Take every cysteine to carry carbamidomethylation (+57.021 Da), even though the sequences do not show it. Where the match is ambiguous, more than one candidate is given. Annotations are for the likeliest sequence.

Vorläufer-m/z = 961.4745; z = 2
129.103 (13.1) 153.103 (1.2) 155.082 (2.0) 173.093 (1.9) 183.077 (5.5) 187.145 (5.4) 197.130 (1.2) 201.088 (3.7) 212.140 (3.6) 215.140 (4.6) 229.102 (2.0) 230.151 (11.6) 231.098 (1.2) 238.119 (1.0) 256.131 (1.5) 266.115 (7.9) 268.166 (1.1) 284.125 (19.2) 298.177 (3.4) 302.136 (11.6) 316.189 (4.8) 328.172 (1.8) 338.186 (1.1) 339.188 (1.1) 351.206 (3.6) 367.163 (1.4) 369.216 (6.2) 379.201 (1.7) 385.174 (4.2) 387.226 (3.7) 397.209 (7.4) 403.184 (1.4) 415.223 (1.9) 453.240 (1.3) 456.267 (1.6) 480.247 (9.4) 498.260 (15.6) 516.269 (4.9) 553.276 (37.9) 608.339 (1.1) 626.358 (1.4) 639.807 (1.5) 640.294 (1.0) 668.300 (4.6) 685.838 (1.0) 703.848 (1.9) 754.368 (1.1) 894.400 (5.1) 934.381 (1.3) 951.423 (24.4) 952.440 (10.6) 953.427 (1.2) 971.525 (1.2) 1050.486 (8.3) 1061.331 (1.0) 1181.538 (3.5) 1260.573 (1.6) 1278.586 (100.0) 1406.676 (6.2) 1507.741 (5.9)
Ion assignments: 155.082: int. GP, 173.093: a2, 183.077: b2-H2O, 187.145: int. TL-CO, 197.130: int. TL-H2O, 201.088: b2, 212.140: int. TK-H2O, 215.140: int. TL, 229.102: int. PM, 230.151: int. TK, 284.125: b3-H2O, 298.177: int. TLT-H2O, 302.136: b3, 316.189: int. TLT, 328.172: int. PMV, 338.186: y2, 387.226: a4, 397.209: b4-H2O, 415.223: b4, 456.267: int. KPMV, 498.260: b5-H2O, 516.269: b5, 553.276: y5, 626.358: b6-H2O, 639.807: y12²⁺, 668.300: y6, 703.848: y13²⁺, 754.368: y14²⁺, 894.400: y8, 934.381: y9-NH3, 951.423: y9, 971.525: b9, 1050.486: y10, 1181.538: y11, 1260.573: y12-H2O, 1278.586: y12, 1406.676: y13, 1507.741: y14
Ranked matches:
  EATLTKPMVGPEDAGSYR [firm, 99%]
Modifications: none; Calculated monoisotopic mass: 1920.9251 Da; Error: +4.8 ppm; Source protein: Izumo sperm-egg fusion protein 1 (IZUMO1, Q8IYV9); Location: 215-232; Measured neutral mass: 1920.934 Da; Order not shown by the fragments: E1-A2, P11-E12, A14-S16, Y17-R18

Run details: Material from Homo sapiens was analysed. Digestion was done with trypsin. Fragmentation mode: HCD.